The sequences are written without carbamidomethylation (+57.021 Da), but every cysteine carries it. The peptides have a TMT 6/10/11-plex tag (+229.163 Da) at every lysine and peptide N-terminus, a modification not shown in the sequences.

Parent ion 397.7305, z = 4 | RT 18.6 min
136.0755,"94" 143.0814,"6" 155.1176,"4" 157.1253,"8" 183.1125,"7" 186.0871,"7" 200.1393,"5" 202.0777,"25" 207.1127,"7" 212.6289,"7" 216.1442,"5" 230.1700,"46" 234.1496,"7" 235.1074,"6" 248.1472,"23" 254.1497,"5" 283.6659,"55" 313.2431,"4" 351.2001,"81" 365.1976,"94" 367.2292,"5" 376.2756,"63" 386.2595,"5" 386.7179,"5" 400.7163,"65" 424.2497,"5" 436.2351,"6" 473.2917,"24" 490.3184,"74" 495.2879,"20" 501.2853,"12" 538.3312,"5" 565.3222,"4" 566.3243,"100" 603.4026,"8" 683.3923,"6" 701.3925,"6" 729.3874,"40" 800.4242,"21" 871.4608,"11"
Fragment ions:
376.2756	y1
490.3184	y2
603.4026	y3
367.2292	b1
424.2497	b2
212.6289	b2²⁺
495.2879	b3
248.1472	b3²⁺
566.3243	b4
283.6659	b4²⁺
729.3874	b5
365.1976	b5²⁺
800.4242	b6
400.7163	b6²⁺
871.4608	b7
436.2351	b7²⁺
473.2917	y2-NH3
538.3312	a4
701.3925	a5
143.0814	int(AA)
186.0871	int(AN)
207.1127	int(AY-CO)
235.1074	int(AY)
136.0755	Y immonium
230.1700	intact tag
Peptide matches:
1. HGAAYAANLNK, 0.99
Mods: only the fixed ones | Elemental formula: C65[13C]8H116N18[15N]2O19 | Calculated mass: 1586.8935 Da | Precursor error: -0.4 ppm | Matched intensity: 81% | Backbone bonds with an ion: 10 of 10 | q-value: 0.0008 | Protein: Superoxide dismutase (EG352_16895, A0A1Z3W7F0)

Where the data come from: Taxon: Chryseobacterium sp. P567. Recorded for this sample: strain: WX1; material: cells; time: 24 h; medium: doxycycline degradation medium. The enzyme used for digestion was trypsin. MS/MS on Orbitrap Exploris 480, fragmentation by HCD.